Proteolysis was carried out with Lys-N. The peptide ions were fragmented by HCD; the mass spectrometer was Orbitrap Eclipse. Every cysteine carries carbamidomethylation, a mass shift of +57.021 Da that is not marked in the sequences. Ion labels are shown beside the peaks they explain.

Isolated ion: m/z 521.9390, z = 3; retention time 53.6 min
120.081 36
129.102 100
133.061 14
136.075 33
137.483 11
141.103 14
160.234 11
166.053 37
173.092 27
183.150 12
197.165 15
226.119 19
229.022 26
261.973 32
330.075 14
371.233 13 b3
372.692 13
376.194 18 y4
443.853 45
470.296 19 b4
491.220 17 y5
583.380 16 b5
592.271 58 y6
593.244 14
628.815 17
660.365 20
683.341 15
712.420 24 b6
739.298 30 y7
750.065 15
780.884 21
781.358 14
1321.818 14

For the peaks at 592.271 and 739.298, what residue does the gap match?
Peak-to-peak difference 147.027; matches methionine (M) with oxidation, residue mass 147.035.

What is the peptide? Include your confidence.
KIEVIEIM[Oxidation]TDRGSG
Estimated confidence: high, 99%
Runners-up: -